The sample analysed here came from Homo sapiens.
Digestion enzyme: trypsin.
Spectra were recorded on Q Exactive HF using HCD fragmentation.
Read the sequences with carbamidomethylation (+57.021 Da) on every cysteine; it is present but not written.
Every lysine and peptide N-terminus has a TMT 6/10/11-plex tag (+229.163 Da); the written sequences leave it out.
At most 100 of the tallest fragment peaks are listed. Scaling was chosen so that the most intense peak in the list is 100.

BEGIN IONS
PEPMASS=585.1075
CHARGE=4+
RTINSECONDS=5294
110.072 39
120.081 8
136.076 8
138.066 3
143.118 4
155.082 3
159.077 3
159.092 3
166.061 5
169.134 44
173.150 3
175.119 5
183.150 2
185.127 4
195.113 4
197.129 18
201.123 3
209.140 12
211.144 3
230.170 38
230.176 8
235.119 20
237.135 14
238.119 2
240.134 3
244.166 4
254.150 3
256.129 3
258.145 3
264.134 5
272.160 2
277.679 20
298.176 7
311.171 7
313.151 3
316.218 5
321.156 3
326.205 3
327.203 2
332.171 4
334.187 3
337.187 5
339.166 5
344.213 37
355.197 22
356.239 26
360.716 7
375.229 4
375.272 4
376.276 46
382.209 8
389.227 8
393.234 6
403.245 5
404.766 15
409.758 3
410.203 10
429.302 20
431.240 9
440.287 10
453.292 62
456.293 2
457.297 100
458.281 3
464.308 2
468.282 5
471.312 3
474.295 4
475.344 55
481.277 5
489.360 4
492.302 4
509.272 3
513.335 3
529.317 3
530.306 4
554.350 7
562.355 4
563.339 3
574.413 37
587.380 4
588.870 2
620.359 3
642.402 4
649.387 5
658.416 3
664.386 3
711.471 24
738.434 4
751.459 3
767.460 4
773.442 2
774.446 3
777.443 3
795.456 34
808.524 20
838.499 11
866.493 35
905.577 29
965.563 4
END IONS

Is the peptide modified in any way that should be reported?
No modification to report.

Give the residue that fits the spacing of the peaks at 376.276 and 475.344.
Measured gap 99.068 versus residue mass 99.068: a match to valine (V).

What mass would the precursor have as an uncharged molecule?
2336.401 Da, found by subtracting 1.00728 from the m/z and multiplying the difference by 4.

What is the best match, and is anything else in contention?
- NLPPSGAVPVTGIPPHVVK - 0.99

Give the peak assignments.
376.276  y1
475.344  y2
574.413  y3
711.471  y4
356.239  y4 2+
808.524  y5
404.766  y5 2+
905.577  y6
453.292  y6 2+
588.870  y9 2+
344.213  b1
457.297  b2
554.350  b3
738.434  b5
795.456  b6
866.493  b7
965.563  b8
777.443  b6-H2O
316.218  a1
429.302  a2
767.460  a6
838.499  a7
159.077  int. TG
169.134  int. VP-CO
183.150  int. LP-CO
195.113  int. PP
197.129  int. VP
201.123  int. VT
209.140  int. HV-CO
211.144  int. LP
235.119  int. PH
237.135  int. HV
240.134  int. VTG-H2O
254.150  int. TGI-H2O
258.145  int. VTG
272.160  int. TGI
298.176  int. PVT
313.151  int. PSGA
332.171  int. PPH
334.187  int. PHV
339.166  int. PPSG
355.197  int. PVTG
410.203  int. PPSGA
431.240  int. PPHV
468.282  int. PVTGI
509.272  int. PPSGAV
530.306  int. PPHVV
110.072  imm H
230.170  tag ion

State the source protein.
Ras GTPase-activating protein-binding protein 1 (G3BP1, Q13283), residues 258 to 276.

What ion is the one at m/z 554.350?
At m/z 554.350 the ion is b3, which denotes the first 3 residues (NLP), charge 1+.

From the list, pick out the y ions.
y1, y2, y3, y4, y5, y6 and y9.

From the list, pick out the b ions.
b1, b2, b3, b5, b6, b7 and b8.